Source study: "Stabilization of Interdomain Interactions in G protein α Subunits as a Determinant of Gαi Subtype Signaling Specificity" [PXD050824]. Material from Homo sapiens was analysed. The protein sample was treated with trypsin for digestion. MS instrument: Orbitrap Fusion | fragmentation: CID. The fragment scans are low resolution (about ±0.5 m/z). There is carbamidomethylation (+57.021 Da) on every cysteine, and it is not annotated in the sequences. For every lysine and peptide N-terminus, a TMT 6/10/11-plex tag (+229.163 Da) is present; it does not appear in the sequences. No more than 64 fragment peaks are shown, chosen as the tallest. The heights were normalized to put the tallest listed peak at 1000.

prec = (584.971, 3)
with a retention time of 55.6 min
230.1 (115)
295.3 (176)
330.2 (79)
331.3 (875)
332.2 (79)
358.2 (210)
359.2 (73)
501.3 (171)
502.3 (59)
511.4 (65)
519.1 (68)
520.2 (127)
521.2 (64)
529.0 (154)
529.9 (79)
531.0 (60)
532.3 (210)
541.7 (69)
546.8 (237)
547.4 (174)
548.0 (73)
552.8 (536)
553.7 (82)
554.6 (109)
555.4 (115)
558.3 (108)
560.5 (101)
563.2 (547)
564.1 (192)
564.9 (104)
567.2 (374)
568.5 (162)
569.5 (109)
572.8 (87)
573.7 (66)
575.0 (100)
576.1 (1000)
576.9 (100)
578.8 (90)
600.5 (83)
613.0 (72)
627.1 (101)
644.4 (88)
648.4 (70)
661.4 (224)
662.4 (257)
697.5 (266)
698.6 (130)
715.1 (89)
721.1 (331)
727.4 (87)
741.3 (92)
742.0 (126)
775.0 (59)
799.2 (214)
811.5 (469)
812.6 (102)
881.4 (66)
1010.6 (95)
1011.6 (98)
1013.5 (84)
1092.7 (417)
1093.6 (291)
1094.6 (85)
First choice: CRDPPSNPVAASPR
Est. probability: 99%
Modifications: only the fixed ones
Formula: C70[13C]4H122N23[15N]O23S
Monoisotopic mass: 1751.8940 Da
Intensity explained: 36%
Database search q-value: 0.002
Protein: Zinc finger protein 280C (ZNF280C, Q8ND82)
Residues the ladder does not order: C1-D3, P4-S6, A11-R14
Peak labels:
b3(2+) 331.3
y5 501.3
y5 isotope 502.3
b7(2+) 529.0
y11(2+) 546.8
b8-H2O(2+) 568.5
y6 600.5
b9(2+) 627.1
b3 661.4
b10(2+) 662.4
y7 697.5
y7 isotope 698.6
y8 811.5
y8 isotope 812.6
y9-NH3 881.4
y11 1092.7
y11 isotope 1093.6